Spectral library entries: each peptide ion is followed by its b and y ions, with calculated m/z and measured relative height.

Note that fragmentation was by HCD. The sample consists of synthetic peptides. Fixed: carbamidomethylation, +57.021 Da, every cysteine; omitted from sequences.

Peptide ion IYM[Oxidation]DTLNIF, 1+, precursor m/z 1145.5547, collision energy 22
980.476(1000) <b8>
867.392(460) <b7>
753.349(300) <b6>
640.265(170) <b5>
539.217(40) <b4>
869.407(40) <y7>
424.190(20) <b3>
722.372(20) <y6>

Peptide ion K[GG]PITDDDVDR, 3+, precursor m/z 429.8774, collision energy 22
389.214(1000) <y3>
290.146(960) <y2>
504.241(820) <y4>
453.282(600) <b3>
619.268(600) <y5>
669.357(420) <b5>
899.411(420) <b7>
734.295(390) <y6>
340.198(310) <b2>
392.695(290) <b6^2>
450.209(290) <b7^2>
554.330(290) <b4>
784.384(260) <b6>
175.119(170) <y1>
335.182(160) <b5^2>
835.343(160) <y7>
310.138(120) <y5^2>
195.111(100) <y3^2>
252.624(100) <y4^2>
277.668(100) <b4^2>
418.175(100) <y7^2>
367.651(80) <y6^2>
523.243(50) <y9^2>
948.427(30) <y8>
227.145(10) <b3^2>
474.717(10) <y8^2>
499.743(10) <b8^2>

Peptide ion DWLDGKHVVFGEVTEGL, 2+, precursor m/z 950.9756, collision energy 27
951.468(1000) <b8>
302.114(220) <b2>
692.338(130) <b12^2>
1050.537(120) <b9>
741.872(110) <b13^2>
856.918(110) <b15^2>
419.214(100) <y4>
792.396(90) <b14^2>
885.428(70) <b16^2>
851.415(60) <y8>
1197.605(60) <b10>
415.198(50) <b3>
893.462(40) <y16^2>
132.102(30) <y1>
189.123(30) <y2>
318.166(30) <y3>
518.282(30) <y5>
530.225(30) <b4>
704.346(30) <y7>
800.422(30) <y15^2>
1383.669(30) <b12>
1482.738(30) <b13>
686.367(20) <y13^2>
715.341(20) <b6>
476.238(10) <b8^2>
599.306(10) <b10^2>
1186.610(10) <y11>
1254.627(10) <b11>

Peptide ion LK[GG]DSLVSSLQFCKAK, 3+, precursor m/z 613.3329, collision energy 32
671.372(1000) <b5>
653.344(830) <y5>
781.403(580) <y6>
1068.551(580) <y9>
506.276(430) <y4>
770.441(280) <b6>
147.113(230) <y1>
534.779(220) <y9^2>
894.487(220) <y7>
558.288(200) <b4>
741.885(200) <y13^2>
944.505(190) <b8>
346.245(180) <y3>
218.150(160) <y2>
356.229(130) <b2>
862.954(130) <y14^2>
1167.619(130) <y10>
471.256(110) <b3>
447.747(100) <y7^2>
684.371(100) <y12^2>
491.263(90) <y8^2>
857.473(90) <b7>
429.240(80) <b7^2>
385.724(60) <b6^2>
391.205(60) <y6^2>
584.313(60) <y10^2>
327.176(40) <y5^2>
640.855(30) <y11^2>
1057.589(30) <b9>
336.190(20) <b5^2>

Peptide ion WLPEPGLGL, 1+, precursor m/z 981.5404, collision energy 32
456.282(1000) <y5>
682.377(150) <y7>
300.171(50) <b2>
302.207(40) <y3>
359.229(30) <y4>
189.123(20) <y2>
585.324(20) <y6>
795.461(20) <y8>
397.223(10) <b3>

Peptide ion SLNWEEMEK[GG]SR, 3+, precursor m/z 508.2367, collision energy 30
1022.457(1000) <y7>
893.415(800) <y6>
633.331(720) <y4>
201.123(680) <b2>
764.372(660) <y5>
504.289(630) <y3>
604.772(450) <y8^2>
262.151(440) <y2>
661.793(330) <y9^2>
175.119(220) <y1>
315.166(160) <b3>
382.690(130) <y5^2>
511.732(80) <y7^2>
252.648(50) <y3^2>
630.288(50) <b5>
501.246(40) <b4>

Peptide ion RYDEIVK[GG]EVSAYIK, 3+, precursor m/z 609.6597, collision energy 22
776.394(1000) <b6>
526.293(740) <y8^2>
809.440(720) <y7>
677.325(700) <b5>
581.329(520) <y5>
680.398(470) <y6>
575.827(460) <y9^2>
509.769(340) <b7^2>
623.825(280) <b9^2>
574.291(230) <b8^2>
1051.578(230) <y8>
564.241(220) <b4>
147.113(170) <y1>
840.933(160) <b13^2>
784.391(130) <b12^2>
494.297(100) <y4>
260.197(80) <y2>
423.260(80) <y3>
632.369(70) <y10^2>
702.859(60) <b11^2>
435.199(50) <b3>
667.341(50) <b10^2>
1150.647(50) <y9>
388.701(40) <b6^2>
696.890(40) <y11^2>
1018.532(30) <b7>
339.166(10) <b5^2>

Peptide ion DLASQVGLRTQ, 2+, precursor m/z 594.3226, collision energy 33
574.331(1000) <y5>
229.118(720) <b2>
673.399(550) <y6>
888.490(410) <y8>
300.155(370) <b3>
147.076(290) <y1>
404.225(240) <y3>
959.527(230) <y9>
801.458(200) <y7>
387.187(110) <b4>
517.309(100) <y4>
248.124(90) <y2>
784.420(80) <b8>
940.521(50) <b9>
515.246(40) <b5>
614.314(30) <b6>
401.233(10) <y7^2>
1041.569(10) <b10>